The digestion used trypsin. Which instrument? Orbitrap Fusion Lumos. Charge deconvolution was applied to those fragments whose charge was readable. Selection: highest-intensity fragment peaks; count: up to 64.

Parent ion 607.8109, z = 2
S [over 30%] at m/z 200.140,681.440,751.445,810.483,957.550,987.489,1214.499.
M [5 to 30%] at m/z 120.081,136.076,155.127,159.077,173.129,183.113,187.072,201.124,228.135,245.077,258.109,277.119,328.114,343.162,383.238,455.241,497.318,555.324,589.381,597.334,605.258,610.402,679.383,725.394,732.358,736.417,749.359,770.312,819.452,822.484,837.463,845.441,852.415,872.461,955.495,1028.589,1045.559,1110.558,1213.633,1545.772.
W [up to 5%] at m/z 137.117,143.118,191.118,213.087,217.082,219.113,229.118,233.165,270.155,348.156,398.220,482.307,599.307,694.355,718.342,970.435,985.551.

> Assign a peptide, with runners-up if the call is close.
NLDFQDVLDK[Label:13C(6)15N(2)]
ID confidence: 99%

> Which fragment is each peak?
120.08: imm F, 137.12: y1-18, 155.13: y1, 200.14: a2, 228.14: b2, 270.16: y2, 343.16: b3, 383.24: y3, 482.31: y4, 597.33: y5, 725.39: y6, 872.46: y7, 987.49: y8

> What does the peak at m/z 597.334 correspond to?
The signal at m/z 597.334 corresponds to y5, namely the last 5 residues (DVLDK), charge 1+.

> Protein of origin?
RNA-splicing ligase RtcB homolog (RTCB, Q9Y3I0), residues 442 to 451.